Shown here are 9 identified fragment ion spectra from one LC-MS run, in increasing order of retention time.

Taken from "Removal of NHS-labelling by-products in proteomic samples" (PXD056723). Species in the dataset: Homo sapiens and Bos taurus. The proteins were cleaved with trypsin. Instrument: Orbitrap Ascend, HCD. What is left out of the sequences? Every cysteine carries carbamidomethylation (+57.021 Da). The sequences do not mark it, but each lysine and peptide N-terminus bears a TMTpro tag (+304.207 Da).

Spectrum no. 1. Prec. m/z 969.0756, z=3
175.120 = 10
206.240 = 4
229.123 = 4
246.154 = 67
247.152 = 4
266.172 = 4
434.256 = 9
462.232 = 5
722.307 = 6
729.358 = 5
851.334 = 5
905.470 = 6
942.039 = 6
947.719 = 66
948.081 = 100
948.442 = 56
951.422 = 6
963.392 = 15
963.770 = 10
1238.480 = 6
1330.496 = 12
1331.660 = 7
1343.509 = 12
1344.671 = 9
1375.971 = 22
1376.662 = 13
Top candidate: ESRQEEM(ox)NSQQEEEEMETDAR, probability 90%
Share of listed intensity explained: 25%
Residues whose order the peaks leave open: S2-Q11, M16-E17, T18-D19
Assignments: y1 (175.120) | y2 (246.154) | b1 (434.256) | y4 (462.232) | y6 (722.307) | precursor-17^3 (963.392) | y10 (1238.480)

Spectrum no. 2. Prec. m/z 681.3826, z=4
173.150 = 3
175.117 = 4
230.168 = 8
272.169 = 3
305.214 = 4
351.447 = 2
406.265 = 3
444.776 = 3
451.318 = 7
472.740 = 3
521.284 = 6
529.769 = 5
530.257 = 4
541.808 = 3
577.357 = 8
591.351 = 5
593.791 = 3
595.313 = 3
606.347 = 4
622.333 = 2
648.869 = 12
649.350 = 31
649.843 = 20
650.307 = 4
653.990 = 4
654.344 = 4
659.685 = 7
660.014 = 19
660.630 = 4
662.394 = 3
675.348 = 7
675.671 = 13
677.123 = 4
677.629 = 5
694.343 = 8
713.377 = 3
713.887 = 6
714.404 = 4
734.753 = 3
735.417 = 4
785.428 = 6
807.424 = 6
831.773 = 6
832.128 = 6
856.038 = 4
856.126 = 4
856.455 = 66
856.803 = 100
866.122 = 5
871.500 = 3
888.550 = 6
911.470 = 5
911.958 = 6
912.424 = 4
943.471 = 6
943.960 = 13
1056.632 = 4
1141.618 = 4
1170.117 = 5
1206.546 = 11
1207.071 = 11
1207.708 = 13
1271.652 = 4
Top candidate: TDEKVDESGPPAPSKPR, probability 90%
Share of listed intensity explained: 15%
Residues whose order the peaks leave open: E3-K4, S8-G9, P11-A12, P13-K15
Assignments: y1 (175.117) | y2 (272.169) | b1 (406.265) | y5^2 (444.776) | b2 (521.284) | b4^2 (541.808) | y8^2 (577.357) | b5^2 (591.351) | a3 (622.333) | b6^2 (648.869) | precursor-17^4 (677.123) | b7^2 (713.377) | y11^2 (713.887) | y15^3 (734.753) | b9^2 (785.428) | y5 (888.550) | y7 (1056.632)

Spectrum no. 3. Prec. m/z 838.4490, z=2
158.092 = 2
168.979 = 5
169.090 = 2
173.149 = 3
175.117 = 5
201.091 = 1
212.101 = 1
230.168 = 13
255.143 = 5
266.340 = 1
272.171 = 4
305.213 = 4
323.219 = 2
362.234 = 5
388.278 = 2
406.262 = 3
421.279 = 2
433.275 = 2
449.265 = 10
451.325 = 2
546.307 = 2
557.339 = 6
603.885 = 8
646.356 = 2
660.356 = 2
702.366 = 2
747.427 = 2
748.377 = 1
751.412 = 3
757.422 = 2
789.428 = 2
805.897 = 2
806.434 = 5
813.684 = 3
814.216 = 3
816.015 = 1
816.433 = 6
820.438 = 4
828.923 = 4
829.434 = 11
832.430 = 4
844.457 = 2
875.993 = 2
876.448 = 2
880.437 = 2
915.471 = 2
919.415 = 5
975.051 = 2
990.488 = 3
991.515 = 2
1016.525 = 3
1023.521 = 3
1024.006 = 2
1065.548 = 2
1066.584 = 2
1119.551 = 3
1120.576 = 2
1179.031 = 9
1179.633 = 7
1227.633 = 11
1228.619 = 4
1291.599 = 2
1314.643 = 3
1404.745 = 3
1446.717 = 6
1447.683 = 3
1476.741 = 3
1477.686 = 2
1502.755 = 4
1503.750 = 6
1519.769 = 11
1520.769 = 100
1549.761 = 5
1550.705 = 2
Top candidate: GSPNTASAEATLPR, probability 90%
Share of listed intensity explained: 22%
Residues whose order the peaks leave open: P3-N4, T5-A6, A8-E9, A10-L12
Assignments: y1-17 (158.092) | y1 (175.117) | y2-17 (255.143) | y2 (272.171) | tag ion (305.213) | b1 (362.234) | a2 (421.279) | b2 (449.265) | y5 (557.339) | b4 (660.356) | y7 (757.422) | precursor-18^2 (829.434) | y8 (844.457) | y10 (1016.525) | b9 (1119.551) | y12 (1227.633) | y13 (1314.643) | b12 (1404.745)

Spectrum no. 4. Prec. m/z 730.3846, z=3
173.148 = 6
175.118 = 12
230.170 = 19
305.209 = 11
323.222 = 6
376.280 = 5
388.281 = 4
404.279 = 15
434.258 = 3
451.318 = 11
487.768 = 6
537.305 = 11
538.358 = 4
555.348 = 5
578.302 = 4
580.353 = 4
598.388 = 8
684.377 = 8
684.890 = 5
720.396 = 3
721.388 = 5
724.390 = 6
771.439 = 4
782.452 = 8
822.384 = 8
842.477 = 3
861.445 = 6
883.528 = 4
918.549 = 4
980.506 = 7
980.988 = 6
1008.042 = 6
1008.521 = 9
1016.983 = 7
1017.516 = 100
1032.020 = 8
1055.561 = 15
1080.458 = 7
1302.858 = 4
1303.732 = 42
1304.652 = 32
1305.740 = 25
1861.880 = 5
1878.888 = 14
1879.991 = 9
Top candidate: SGEEDEEILFKER, probability 90%
Share of listed intensity explained: 10%
Residues whose order the peaks leave open: S1-E3, E4-D5, F10-E12
Assignments: y1 (175.118) | y6^2 (555.348) | b3 (578.302) | precursor-18^3 (724.390) | b5 (822.384) | y4 (883.528) | b12^2 (1008.042) | b7 (1080.458)

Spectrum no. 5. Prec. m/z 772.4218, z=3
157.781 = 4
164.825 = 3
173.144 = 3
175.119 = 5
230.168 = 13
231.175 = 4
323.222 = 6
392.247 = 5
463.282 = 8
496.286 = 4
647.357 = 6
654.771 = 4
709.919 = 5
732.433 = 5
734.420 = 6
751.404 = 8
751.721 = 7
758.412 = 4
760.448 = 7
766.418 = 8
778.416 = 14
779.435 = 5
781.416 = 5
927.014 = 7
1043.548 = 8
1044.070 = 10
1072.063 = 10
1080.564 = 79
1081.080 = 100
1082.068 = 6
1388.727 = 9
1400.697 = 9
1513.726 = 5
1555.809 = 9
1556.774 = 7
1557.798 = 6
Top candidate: SAPSIPKENFSCLTR, probability 90%
Share of listed intensity explained: 18%
Residues whose order the peaks leave open: P3-S4, P6-E8, N9-T14
Assignments: y1 (175.119) | b1 (392.247) | b2 (463.282) | b4 (647.357) | b8^2 (709.919) | b5 (760.448) | precursor-18^3 (766.418) | y10^2 (778.416) | y13^2 (927.014) | y10 (1555.809)

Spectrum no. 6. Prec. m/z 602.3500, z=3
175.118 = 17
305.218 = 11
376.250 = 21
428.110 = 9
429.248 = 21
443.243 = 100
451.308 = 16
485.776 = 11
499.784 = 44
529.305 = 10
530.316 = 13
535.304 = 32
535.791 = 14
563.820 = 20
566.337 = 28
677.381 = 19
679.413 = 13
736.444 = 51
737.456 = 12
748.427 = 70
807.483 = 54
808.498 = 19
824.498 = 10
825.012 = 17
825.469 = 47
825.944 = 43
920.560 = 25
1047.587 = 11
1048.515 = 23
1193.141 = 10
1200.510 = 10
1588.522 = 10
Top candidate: APGFAHLAGLDK, probability 99%
Share of listed intensity explained: 64%
Residues whose order the peaks leave open: P2-G3
Assignments: b1 (376.250) | b6^2 (443.243) | y1 (451.308) | b7^2 (499.784) | y7^2 (529.305) | b3 (530.316) | b8^2 (535.304) | b9^2 (563.820) | y2 (566.337) | b4 (677.381) | y3 (679.413) | y4 (736.444) | b5 (748.427) | y5 (807.483) | y6 (920.560)

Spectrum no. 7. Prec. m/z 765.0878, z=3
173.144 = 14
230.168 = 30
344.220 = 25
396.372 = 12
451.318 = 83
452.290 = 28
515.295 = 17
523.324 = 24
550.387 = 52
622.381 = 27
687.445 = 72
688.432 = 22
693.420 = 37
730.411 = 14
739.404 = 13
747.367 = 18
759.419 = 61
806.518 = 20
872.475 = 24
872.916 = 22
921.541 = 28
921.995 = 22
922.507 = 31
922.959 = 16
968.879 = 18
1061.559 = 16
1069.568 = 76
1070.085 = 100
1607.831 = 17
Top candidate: FAVALDSEQNNIHVK, probability 99%
Share of listed intensity explained: 48%
Residues whose order the peaks leave open: S7-I12
Assignments: y1 (451.318) | b1 (452.290) | b2 (523.324) | y2 (550.387) | b3 (622.381) | y3 (687.445) | b4 (693.420) | precursor-17^3 (759.419) | b5 (806.518) | b6 (921.541) | b14^2 (921.995)

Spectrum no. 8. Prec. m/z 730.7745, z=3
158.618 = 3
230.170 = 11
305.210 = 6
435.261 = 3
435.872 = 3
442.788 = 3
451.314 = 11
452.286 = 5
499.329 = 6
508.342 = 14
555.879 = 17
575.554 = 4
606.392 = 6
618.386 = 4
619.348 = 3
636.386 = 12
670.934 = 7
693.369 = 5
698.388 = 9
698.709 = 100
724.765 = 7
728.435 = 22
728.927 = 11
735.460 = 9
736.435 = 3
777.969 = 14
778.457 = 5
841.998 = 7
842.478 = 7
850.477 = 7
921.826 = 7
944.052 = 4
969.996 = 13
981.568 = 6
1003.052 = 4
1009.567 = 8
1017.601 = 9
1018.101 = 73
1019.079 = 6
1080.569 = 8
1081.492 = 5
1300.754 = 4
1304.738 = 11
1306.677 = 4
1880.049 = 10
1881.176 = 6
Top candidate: FKLITEDVQGK, probability 99%
Share of listed intensity explained: 33%
Residues whose order the peaks leave open: none
Assignments: tag ion (305.210) | b2^2 (442.788) | y1 (451.314) | b1 (452.286) | b3^2 (499.329) | y2 (508.342) | b4^2 (555.879) | b5^2 (606.392) | y3-18 (618.386) | y3 (636.386) | b6^2 (670.934) | precursor-18^3 (724.765) | b7^2 (728.435) | y4 (735.460) | b8^2 (777.969) | b9^2 (841.998) | y5 (850.477) | y7 (1080.569)

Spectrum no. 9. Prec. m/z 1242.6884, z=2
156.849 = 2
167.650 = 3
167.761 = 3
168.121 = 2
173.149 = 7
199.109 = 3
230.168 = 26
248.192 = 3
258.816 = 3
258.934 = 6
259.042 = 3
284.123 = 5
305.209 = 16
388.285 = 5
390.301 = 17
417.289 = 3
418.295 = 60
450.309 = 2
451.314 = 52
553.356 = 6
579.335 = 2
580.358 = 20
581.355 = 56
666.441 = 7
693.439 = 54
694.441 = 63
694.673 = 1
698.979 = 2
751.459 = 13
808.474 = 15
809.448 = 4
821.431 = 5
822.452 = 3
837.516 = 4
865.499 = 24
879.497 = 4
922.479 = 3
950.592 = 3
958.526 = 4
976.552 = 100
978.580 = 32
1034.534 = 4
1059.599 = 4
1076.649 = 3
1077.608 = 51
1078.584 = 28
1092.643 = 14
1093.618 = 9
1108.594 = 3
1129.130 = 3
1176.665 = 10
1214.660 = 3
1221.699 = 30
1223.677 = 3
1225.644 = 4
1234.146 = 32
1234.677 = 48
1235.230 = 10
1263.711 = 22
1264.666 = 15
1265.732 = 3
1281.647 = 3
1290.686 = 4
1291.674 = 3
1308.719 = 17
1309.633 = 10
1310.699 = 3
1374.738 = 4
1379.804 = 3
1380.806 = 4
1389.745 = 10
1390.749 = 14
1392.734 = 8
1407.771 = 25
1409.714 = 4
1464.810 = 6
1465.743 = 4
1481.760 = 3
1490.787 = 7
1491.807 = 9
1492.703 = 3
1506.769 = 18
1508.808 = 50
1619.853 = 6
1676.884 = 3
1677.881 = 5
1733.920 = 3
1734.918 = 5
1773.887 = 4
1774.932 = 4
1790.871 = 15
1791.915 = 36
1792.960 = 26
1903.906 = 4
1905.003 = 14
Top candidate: LYIGNLNESVTPADLEK, probability 99%
Share of listed intensity explained: 73%
Residues whose order the peaks leave open: none
Assignments: internal PAD (284.123) | tag ion (305.209) | a1 (390.301) | b1 (418.295) | y1 (451.314) | a2 (553.356) | y2 (580.358) | b2 (581.355) | a3 (666.441) | y3 (693.439) | b3 (694.441) | b4 (751.459) | y4 (808.474) | b5 (865.499) | y5 (879.497) | a6 (950.592) | y6-18 (958.526) | y6 (976.552) | b6 (978.580) | y7-18 (1059.599) | y7 (1077.608) | b7 (1092.643) | y8 (1176.665) | precursor-17^2 (1234.146) | y9 (1263.711) | b9-18 (1290.686) | b9-17 (1291.674) | b9 (1308.719) | y10-18 (1374.738) | b10-18 (1389.745) | b10-17 (1390.749) | y10 (1392.734) | b10 (1407.771) | b11-18 (1490.787) | b11-17 (1491.807) | y11 (1506.769) | b11 (1508.808) | y12 (1619.853) | b13 (1676.884) | b13+i (1677.881) | y13 (1733.920) | y13+i (1734.918) | y14-17 (1773.887) | b14-17 (1774.932) | b14 (1791.915) | b15 (1905.003)